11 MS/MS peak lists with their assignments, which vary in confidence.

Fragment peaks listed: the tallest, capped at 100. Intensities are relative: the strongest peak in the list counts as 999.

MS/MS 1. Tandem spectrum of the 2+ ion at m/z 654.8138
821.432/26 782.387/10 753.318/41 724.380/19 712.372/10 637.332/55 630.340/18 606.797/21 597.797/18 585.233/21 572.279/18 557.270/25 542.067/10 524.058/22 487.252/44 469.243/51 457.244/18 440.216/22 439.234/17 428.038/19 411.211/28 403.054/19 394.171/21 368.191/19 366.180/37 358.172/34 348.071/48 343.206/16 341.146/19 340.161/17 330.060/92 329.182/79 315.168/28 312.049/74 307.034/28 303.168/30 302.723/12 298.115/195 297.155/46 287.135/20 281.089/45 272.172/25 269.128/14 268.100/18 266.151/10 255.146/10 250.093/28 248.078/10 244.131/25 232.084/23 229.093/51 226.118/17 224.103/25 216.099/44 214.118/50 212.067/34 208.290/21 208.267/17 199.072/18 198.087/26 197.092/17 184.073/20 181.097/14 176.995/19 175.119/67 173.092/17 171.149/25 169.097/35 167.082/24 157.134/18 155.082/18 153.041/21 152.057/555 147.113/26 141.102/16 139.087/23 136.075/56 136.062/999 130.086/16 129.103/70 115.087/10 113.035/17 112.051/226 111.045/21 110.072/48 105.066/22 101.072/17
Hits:
1) VNTAAVPAPSSS[Phospho]K	35%
2) VNTAAVPAPSS[Phospho]SK	30%
3) VNTAAVPAPS[Phospho]SSK	25%
Positional isomers that this scan does not fully resolve.
Precursor neutral mass: 1307.613 Da
What each peak is (first sequence): 147.113 [y1 +K], 585.233 [y5], 753.318 [y7 +PA], 214.118 [b2 +VN], 315.168 [b3 +T], 457.244 [b5 +AA], 129.103 [y1-H2O], 130.086 [y1-NH3], 303.168 [y3-H3PO4], 487.252 [y5-H3PO4], 197.092 [b2-NH3], 297.155 [b3-H2O], 368.191 [b4-H2O], 439.234 [b5-H2O], 440.216 [b5-NH3]

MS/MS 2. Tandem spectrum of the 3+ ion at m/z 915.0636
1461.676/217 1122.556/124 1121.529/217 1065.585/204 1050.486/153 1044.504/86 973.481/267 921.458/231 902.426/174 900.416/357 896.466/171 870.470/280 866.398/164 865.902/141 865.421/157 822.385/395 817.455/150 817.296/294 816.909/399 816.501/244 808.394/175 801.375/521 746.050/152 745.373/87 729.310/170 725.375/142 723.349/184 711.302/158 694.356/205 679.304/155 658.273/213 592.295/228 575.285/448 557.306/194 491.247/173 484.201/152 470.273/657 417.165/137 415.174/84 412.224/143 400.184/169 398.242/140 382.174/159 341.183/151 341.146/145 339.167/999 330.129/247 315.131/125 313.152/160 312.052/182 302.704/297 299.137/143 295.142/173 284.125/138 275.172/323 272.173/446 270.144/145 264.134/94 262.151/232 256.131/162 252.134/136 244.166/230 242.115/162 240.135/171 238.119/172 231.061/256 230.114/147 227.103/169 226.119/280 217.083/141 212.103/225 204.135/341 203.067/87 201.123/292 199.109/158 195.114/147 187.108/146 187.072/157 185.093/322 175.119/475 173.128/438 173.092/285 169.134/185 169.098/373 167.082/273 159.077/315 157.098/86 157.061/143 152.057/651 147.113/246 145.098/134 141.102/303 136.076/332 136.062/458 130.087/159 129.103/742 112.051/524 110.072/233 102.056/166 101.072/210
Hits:
1) DDVSSATAVPSAT[Phospho]PNEAEVTETSEAGK	60%
2) DDVSSATAVPS[Phospho]ATPNEAEVTETSEAGK	20%
3) DDVSSAT[Phospho]AVPSATPNEAEVTETSEAGK	5%
Positional isomers that this scan does not fully resolve.
Precursor neutral mass: 2742.169 Da
What each peak is (first sequence): 147.113 [y1 +K], 204.135 [y2 +G], 275.172 [y3 +A], 491.247 [y5 +SE], 592.295 [y6 +T], 822.385 [y8 +TE], 921.458 [y9 +V], 1050.486 [y10 +E], 1121.529 [y11 +A], 1461.676 [y14 +PNE], 231.061 [b2 +DD], 330.129 [b3 +V], 417.165 [b4 +S], 129.103 [y1-H2O], 130.087 [y1-NH3], 187.108 [y2-NH3], 900.416 [y18-H3PO4²⁺], 658.273 [b7-H2O], 729.310 [b8-H2O], 203.067 [a2], 102.056 [immonium E]

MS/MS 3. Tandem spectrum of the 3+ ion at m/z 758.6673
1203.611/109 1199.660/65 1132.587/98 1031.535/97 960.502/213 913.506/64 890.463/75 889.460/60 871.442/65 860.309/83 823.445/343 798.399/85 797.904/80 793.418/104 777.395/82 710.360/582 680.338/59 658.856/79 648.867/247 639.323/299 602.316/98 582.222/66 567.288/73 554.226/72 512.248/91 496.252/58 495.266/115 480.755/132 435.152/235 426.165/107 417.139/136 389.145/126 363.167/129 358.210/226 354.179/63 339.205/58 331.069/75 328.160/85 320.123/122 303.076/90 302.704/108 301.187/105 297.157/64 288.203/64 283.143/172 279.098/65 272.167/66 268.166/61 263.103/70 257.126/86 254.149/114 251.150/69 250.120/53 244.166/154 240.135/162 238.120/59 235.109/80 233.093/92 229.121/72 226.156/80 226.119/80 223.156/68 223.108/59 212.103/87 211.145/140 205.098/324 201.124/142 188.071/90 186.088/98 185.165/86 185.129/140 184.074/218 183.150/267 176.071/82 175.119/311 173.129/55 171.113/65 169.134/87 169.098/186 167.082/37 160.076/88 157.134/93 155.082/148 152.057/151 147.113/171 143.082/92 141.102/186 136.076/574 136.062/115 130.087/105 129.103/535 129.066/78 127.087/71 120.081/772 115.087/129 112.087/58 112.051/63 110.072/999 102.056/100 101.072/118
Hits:
1) S[Phospho]YSDFYDIATAHLAGSHGGPK	85%
2) SYS[Phospho]DFYDIATAHLAGSHGGPK	10%
Positional isomers that this scan does not fully resolve.
Precursor neutral mass: 2272.980 Da
What each peak is (first sequence): 147.113 [y1 +K], 244.166 [y2 +P], 301.187 [y3 +G], 358.210 [y4 +G], 495.266 [y5 +H], 639.323 [y7 +GS], 710.360 [y8 +A], 823.445 [y9 +L], 960.502 [y10 +H], 480.755 [y10²⁺], 1031.535 [y11 +A], 1132.587 [y12 +T], 602.316 [y13²⁺ +A], 658.856 [y14²⁺ +I], 797.904 [y16²⁺ +YD], 871.442 [y17²⁺ +F], 331.069 [b2 +S[Phospho]Y], 129.103 [y1-H2O], 130.087 [y1-NH3], 226.156 [y2-H2O], 283.143 [y6-NH3²⁺], 233.093 [b2-H3PO4], 320.123 [b3-H3PO4], 435.152 [b4-H3PO4], 582.222 [b5-H3PO4], 860.309 [b7-H3PO4], 303.076 [a2], 101.072 [int AG-CO], 127.087 [int GP-CO], 129.066 [int AG], 155.082 [int GP], 157.134 [int IA-CO], 185.129 [int IA], 212.103 [int GGP], 223.156 [int HL-CO], 235.109 [int DF-CO], 251.150 [int HL], 263.103 [int DF], 279.098 [int YD], 426.165 [int DFY], 110.072 [immonium H], 120.081 [immonium F], 136.076 [immonium Y], 798.399 [y16²⁺ M+1]

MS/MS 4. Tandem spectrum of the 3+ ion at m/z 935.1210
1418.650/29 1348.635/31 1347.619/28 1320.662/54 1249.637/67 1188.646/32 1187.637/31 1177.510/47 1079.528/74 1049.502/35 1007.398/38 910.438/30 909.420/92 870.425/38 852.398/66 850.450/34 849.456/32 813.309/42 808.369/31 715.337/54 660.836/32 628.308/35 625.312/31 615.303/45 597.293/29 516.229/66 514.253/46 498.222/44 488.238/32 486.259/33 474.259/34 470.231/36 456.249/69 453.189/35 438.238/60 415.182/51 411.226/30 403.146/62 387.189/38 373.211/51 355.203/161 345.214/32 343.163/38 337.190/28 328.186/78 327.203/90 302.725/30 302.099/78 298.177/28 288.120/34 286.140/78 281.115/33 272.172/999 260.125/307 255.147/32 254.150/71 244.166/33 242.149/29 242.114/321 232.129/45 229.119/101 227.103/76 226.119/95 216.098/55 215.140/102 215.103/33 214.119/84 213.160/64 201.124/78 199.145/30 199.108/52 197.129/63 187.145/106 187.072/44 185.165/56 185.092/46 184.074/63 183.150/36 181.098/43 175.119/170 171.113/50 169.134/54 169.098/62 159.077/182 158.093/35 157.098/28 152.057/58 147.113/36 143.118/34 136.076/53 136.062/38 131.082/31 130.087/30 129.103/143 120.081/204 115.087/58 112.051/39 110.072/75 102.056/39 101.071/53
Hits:
1) TGTLTGEDLVVEGIAGLGLGHSGTDT[Phospho]PR	99%
Precursor neutral mass: 2802.341 Da
What each peak is: 175.119 [y1 +R], 272.172 [y2 +P], 453.189 [y3 +T[Phospho]], 813.309 [y7], 1007.398 [y9 +GH], 1177.510 [y11 +GL], 1347.619 [y13 +GL], 1418.650 [y14 +A], 159.077 [b2 +TG], 260.125 [b3 +T], 373.211 [b4 +L], 474.259 [b5 +T], 158.093 [y1-NH3], 255.147 [y2-NH3], 470.231 [y4-H3PO4], 628.308 [y6-H3PO4], 715.337 [y7-H3PO4], 852.398 [y8-H3PO4], 909.420 [y9-H3PO4], 1079.528 [y11-H3PO4], 1249.637 [y13-H3PO4], 625.312 [y13-H3PO4²⁺], 1320.662 [y14-H3PO4], 660.836 [y14-H3PO4²⁺], 242.114 [b3-H2O], 355.203 [b4-H2O], 456.249 [b5-H2O], 870.425 [b9-H2O], 131.082 [a2], 232.129 [a3], 345.214 [a4], 143.118 [int GI-CO], 171.113 [int GI], 185.165 [int LV-CO], 187.072 [int GE], 187.145 [int TL-CO], 197.129 [int TL-H2O], 199.145 [int VV], 201.124 [int DL-CO], 213.160 [int LV], 215.140 [int TL], 229.119 [int DL], 242.149 [int GIA], 286.140 [int VEG], 288.120 [int TGE], 302.099 [int GED], 328.186 [int DLV], 403.146 [int TGED], 415.182 [int GEDL], 102.056 [immonium E], 110.072 [immonium H]

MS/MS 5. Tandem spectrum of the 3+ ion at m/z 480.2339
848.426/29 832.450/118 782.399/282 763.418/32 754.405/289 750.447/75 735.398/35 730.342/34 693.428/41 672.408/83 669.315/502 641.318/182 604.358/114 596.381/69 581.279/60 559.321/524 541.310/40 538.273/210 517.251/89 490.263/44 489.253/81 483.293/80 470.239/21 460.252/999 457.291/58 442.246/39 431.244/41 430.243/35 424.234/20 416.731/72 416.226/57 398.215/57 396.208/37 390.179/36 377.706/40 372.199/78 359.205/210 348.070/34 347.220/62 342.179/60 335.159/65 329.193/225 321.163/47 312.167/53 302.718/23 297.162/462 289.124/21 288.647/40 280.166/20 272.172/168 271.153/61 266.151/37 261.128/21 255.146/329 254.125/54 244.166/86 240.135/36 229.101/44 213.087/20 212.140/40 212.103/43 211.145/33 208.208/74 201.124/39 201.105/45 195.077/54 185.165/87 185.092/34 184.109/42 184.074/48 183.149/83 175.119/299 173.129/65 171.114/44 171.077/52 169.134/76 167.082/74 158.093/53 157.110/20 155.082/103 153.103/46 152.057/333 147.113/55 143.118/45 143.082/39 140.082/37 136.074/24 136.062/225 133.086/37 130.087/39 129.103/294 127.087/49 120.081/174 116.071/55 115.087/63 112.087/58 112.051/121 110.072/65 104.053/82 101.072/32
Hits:
1) NRTPS[Phospho]MLVTSPR	90%
2) NRT[Phospho]PSMLVTSPR	5%
Positional isomers that this scan does not fully resolve.
Precursor neutral mass: 1437.680 Da
What each peak is (first sequence): 175.119 [y1 +R], 272.172 [y2 +P], 359.205 [y3 +S], 460.252 [y4 +T], 559.321 [y5 +V], 280.166 [y5²⁺], 672.408 [y6 +L], 271.153 [b2 +NR], 372.199 [b3 +T], 157.110 [y1-H2O], 158.093 [y1-NH3], 255.146 [y2-NH3], 342.179 [y3-NH3], 442.246 [y4-H2O], 541.310 [y5-H2O], 254.125 [b2-NH3], 538.273 [b5-H3PO4], 669.315 [b6-H3PO4], 335.159 [b6-H3PO4²⁺], 782.399 [b7-H3PO4], 167.082 [int SP-H2O], 173.129 [int VT-CO], 185.092 [int SP], 201.124 [int VT], 104.053 [immonium M], 112.087 [immonium R-NH3]

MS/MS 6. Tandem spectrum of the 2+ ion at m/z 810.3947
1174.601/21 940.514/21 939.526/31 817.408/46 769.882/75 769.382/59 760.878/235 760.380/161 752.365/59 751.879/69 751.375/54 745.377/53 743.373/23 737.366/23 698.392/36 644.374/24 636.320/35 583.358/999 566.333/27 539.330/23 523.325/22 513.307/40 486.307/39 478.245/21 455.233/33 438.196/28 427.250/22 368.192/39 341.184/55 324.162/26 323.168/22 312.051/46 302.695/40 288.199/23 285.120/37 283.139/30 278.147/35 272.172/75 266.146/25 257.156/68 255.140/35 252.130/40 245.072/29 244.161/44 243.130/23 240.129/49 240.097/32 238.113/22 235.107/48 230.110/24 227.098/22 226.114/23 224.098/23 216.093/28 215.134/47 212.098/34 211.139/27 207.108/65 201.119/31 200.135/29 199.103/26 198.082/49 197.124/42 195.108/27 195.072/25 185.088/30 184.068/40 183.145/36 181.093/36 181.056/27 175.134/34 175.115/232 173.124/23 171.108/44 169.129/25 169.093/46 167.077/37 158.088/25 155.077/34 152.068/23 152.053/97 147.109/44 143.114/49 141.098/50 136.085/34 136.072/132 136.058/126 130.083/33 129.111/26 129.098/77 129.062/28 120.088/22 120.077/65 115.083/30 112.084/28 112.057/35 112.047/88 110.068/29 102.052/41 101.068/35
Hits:
1) GLSQS[Phospho]QQLDPPTLR	65%
2) GLS[Phospho]QSQQLDPPTLR	20%
Positional isomers that this scan does not fully resolve.
Precursor neutral mass: 1618.775 Da
What each peak is (first sequence): 288.199 [y2 +LR], 486.307 [y4 +PT], 583.358 [y5 +P], 698.392 [y6 +D], 939.526 [y8 +QL], 566.333 [y5-NH3], 368.192 [b4-H2O], 455.233 [b5-H3PO4]

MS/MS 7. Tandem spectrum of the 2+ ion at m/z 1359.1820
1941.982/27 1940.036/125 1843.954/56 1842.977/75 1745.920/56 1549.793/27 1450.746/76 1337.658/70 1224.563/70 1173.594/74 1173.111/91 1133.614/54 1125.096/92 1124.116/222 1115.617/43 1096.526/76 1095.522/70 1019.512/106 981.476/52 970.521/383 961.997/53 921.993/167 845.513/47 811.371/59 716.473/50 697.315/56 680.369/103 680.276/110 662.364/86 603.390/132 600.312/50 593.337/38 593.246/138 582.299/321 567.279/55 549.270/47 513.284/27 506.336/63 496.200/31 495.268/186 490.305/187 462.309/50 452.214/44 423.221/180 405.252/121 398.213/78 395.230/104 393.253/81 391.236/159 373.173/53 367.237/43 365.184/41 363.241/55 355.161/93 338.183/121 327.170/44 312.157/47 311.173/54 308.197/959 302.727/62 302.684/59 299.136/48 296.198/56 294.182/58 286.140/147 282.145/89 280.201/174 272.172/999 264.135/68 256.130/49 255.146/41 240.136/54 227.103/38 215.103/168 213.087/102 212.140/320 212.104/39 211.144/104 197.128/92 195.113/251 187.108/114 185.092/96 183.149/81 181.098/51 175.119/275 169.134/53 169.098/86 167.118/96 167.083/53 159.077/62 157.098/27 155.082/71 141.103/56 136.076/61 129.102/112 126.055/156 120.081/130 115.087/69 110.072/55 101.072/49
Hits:
1) DVASPPLPPPVVILENGINDSPGS[Phospho]PR	99%
Precursor neutral mass: 2716.349 Da
What each peak is: 175.119 [y1 +R], 272.172 [y2 +P], 496.200 [y4 +GS[Phospho]], 593.246 [y5 +P], 680.276 [y6 +S], 1019.512 [y19²⁺], 1173.111 [y22²⁺ +PPL], 215.103 [b2 +DV], 286.140 [b3 +A], 373.173 [b4 +S], 567.279 [b6 +PP], 680.369 [b7 +L], 255.146 [y2-NH3], 398.213 [y4-H3PO4], 495.268 [y5-H3PO4], 582.299 [y6-H3PO4], 811.371 [y8-H3PO4], 981.476 [y10-H3PO4], 1095.522 [y11-H3PO4], 1224.563 [y12-H3PO4], 1337.658 [y13-H3PO4], 1450.746 [y14-H3PO4], 1549.793 [y15-H3PO4], 1745.920 [y17-H3PO4], 1842.977 [y18-H3PO4], 921.993 [y18-H3PO4²⁺], 1940.036 [y19-H3PO4], 970.521 [y19-H3PO4²⁺], 1124.116 [y22-H3PO4²⁺], 355.161 [b4-H2O], 452.214 [b5-H2O], 549.270 [b6-H2O], 187.108 [a2], 155.082 [int PG], 157.098 [int SP-CO], 159.077 [int AS], 167.083 [int SP-H2O], 167.118 [int PP-CO], 169.134 [int PV-CO], 183.149 [int PL-CO], 185.092 [int SP], 195.113 [int PP], 197.128 [int PV], 211.144 [int PL], 256.130 [int ASP], 264.135 [int SPP-H2O], 282.145 [int SPP], 294.182 [int PPV], 296.198 [int PVV], 308.197 [int PPL], 391.236 [int PPPV], 393.253 [int PPVV], 395.230 [int SPPL], 405.252 [int PPLP], 490.305 [int PPPVV], 506.336 [int PPVVI], 603.390 [int PPPVVI], 1096.526 [y11-H3PO4 M+1]

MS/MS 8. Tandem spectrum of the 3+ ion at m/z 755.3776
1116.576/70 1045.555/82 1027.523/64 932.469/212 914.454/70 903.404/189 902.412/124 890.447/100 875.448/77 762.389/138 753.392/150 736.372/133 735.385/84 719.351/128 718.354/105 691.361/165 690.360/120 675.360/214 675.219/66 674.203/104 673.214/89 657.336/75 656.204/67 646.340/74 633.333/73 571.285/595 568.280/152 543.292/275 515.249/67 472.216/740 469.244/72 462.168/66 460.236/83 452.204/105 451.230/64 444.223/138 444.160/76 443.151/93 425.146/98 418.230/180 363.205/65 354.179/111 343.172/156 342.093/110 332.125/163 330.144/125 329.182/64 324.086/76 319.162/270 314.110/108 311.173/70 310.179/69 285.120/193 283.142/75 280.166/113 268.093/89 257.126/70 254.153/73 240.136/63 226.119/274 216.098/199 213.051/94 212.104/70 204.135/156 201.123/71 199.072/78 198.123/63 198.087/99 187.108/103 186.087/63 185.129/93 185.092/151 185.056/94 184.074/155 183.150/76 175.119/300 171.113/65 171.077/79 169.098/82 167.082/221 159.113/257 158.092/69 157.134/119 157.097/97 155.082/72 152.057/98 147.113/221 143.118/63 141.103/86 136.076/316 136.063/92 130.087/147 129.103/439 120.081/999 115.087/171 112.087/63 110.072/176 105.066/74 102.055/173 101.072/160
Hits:
1) QSLANAS[Phospho]VPSLALGTQEVVGDK	80%
2) QSLANASVPS[Phospho]LALGTQEVVGDK	15%
Positional isomers that this scan does not fully resolve.
Precursor neutral mass: 2263.111 Da
What each peak is (first sequence): 147.113 [y1 +K], 319.162 [y3 +GD], 418.230 [y4 +V], 646.340 [y6 +EV], 875.448 [y8 +TQ], 932.469 [y9 +G], 1045.555 [y10 +L], 216.098 [b2 +QS], 329.182 [b3 +L], 129.103 [y1-H2O], 130.087 [y1-NH3], 914.454 [y9-H2O], 198.087 [b2-H2O], 199.072 [b2-NH3], 311.173 [b3-H2O], 753.392 [b8-H3PO4], 101.072 [a1], 102.055 [immonium E]

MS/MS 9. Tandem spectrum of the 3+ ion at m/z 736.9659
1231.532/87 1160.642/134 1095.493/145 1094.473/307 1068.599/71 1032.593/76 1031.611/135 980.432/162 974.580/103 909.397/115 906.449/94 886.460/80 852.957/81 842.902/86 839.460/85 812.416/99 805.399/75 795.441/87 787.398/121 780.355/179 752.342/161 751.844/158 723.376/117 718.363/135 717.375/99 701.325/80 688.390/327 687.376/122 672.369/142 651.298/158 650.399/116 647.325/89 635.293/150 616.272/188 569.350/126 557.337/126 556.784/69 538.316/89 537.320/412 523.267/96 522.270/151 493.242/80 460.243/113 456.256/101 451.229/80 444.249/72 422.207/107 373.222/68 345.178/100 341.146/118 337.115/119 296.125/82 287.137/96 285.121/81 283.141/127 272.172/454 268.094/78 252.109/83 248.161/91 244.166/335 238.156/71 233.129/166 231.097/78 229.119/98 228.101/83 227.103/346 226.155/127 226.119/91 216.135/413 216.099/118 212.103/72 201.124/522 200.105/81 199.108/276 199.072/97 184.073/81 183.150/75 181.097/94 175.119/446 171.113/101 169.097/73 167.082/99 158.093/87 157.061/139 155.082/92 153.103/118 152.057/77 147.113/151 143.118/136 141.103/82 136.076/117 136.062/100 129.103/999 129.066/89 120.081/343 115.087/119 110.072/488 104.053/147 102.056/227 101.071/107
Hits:
1) AS[Phospho]STS[Phospho]LTGLHNAEEEAFER	45%
2) ASS[Phospho]TS[Phospho]LTGLHNAEEEAFER	30%
3) ASST[Phospho]S[Phospho]LTGLHNAEEEAFER	10%
Positional isomers that this scan does not fully resolve.
Precursor neutral mass: 2207.876 Da
What each peak is (first sequence): 175.119 [y1 +R], 451.229 [y3 +FE], 226.119 [y3²⁺], 522.270 [y4 +A], 780.355 [y6 +EE], 909.397 [y7 +E], 980.432 [y8 +A], 1094.473 [y9 +N], 1231.532 [y10 +H], 616.272 [y10²⁺], 701.325 [y12²⁺ +GL], 751.844 [y13²⁺ +T], 158.093 [y1-NH3], 287.137 [y2-NH3], 842.902 [y15-H3PO4²⁺], 228.101 [b3-H3PO4], 102.056 [immonium E], 110.072 [immonium H], 120.081 [immonium F], 752.342 [y13²⁺ M+1]

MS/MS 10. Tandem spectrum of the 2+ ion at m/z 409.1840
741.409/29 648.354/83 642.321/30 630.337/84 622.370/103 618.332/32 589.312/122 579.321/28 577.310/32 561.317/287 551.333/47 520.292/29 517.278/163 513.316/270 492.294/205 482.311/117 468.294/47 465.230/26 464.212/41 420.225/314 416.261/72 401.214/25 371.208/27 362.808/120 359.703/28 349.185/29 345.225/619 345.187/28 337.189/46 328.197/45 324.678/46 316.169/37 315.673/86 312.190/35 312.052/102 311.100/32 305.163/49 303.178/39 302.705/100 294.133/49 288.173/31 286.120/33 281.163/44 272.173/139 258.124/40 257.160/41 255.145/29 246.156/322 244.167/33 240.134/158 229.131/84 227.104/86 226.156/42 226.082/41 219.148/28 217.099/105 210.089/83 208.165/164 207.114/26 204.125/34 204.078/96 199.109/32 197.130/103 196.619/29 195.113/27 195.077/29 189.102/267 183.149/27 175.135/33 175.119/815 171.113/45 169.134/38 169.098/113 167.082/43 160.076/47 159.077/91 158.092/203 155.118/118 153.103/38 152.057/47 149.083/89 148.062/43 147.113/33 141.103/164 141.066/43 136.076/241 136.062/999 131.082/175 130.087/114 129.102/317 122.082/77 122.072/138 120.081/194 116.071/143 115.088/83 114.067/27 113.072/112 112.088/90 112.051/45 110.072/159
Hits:
1) ASS[Phospho]FVAR	90%
2) AS[Phospho]SFVAR	10%
Positional isomers that this scan does not fully resolve.
Precursor neutral mass: 816.353 Da
What each peak is (first sequence): 175.119 [y1 +R], 246.156 [y2 +A], 345.225 [y3 +V], 492.294 [y4 +F], 159.077 [b2 +AS], 158.092 [y1-NH3], 229.131 [y2-NH3], 328.197 [y3-NH3], 561.317 [y5-H3PO4], 281.163 [y5-H3PO4²⁺], 648.354 [y6-H3PO4], 324.678 [y6-H3PO4²⁺], 141.066 [b2-H2O], 131.082 [a2], 112.088 [immonium R-NH3], 120.081 [immonium F]

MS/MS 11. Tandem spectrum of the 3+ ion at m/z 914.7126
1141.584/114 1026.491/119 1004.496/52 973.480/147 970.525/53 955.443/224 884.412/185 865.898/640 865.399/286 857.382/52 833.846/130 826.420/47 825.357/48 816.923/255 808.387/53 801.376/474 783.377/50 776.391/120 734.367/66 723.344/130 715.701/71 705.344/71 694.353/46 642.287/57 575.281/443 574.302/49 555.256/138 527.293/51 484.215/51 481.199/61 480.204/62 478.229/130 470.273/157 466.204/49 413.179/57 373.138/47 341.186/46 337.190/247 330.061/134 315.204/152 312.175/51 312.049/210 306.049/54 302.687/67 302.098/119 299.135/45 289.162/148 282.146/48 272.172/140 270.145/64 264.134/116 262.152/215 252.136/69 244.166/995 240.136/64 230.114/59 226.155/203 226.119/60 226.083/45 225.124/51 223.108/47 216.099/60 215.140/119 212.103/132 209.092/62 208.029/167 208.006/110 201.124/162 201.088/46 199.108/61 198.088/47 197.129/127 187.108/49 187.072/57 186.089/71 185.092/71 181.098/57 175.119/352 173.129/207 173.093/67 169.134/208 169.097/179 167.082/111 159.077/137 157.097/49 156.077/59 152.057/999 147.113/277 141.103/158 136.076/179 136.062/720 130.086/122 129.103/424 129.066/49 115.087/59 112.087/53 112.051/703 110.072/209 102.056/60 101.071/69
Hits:
1) SSHTAASVTEDNDATMAAT[Phospho]PEPSESR	90%
Precursor neutral mass: 2741.116 Da
What each peak is: 175.119 [y1 +R], 262.152 [y2 +S], 478.229 [y4 +SE], 575.281 [y5 +P], 801.376 [y7 +PE], 413.179 [b4], 484.215 [b5 +A], 555.256 [b6 +A], 642.287 [b7 +S], 884.412 [y8-H3PO4], 955.443 [y9-H3PO4], 1026.491 [y10-H3PO4], 198.088 [b4-H2O²⁺], 466.204 [b5-H2O], 723.344 [b8-H2O], 102.056 [immonium E], 110.072 [immonium H], 112.087 [immonium R-NH3]

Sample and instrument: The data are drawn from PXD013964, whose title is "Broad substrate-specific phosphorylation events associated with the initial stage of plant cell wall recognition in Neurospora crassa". Sample source (organism): Neurospora crassa. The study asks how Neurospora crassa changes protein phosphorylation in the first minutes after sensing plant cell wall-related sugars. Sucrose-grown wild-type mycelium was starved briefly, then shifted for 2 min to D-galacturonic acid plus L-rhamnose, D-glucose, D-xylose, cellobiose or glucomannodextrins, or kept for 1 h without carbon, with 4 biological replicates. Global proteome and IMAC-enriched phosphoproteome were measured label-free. The digesting enzyme was trypsin. Instrument for these spectra: Q Exactive.